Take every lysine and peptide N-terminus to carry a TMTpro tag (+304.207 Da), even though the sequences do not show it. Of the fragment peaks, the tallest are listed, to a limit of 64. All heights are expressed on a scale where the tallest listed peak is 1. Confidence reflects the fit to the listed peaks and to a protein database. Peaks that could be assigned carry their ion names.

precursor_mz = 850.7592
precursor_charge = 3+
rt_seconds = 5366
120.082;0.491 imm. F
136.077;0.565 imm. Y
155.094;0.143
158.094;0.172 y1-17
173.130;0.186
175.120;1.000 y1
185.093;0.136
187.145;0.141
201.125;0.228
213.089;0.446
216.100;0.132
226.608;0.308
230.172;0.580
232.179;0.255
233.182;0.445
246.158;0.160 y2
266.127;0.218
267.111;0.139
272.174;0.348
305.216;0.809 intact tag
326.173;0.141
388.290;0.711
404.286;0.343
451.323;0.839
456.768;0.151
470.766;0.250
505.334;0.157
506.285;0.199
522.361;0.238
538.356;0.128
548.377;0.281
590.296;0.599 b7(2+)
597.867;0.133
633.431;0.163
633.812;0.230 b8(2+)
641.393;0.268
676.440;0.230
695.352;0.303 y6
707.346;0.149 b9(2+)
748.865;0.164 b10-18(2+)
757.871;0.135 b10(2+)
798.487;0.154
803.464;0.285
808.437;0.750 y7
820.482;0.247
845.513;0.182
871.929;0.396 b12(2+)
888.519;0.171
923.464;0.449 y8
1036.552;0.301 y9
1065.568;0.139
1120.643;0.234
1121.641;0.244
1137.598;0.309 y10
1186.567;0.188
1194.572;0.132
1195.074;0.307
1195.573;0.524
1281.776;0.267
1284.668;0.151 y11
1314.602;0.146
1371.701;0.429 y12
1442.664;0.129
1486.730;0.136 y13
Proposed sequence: RSQEQMDSFTLDINTAYAR, probable, 90%
Mods: only the fixed ones
Precursor error: +2.1 ppm
Bond coverage: 10 of 18
Protein match: MICOS complex subunit Mic60 (Immt, Q8CAQ8)
Species: Mus musculus
Measured neutral mass: 2549.256 Da

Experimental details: Sample origin: Mus musculus. The sample: run type: fraction series; material: neocortex; fraction: basic pH fraction 64. Proteolytic enzyme: trypsin. The fragmentation method was HCD, and the measurements were made on Orbitrap Exploris 480.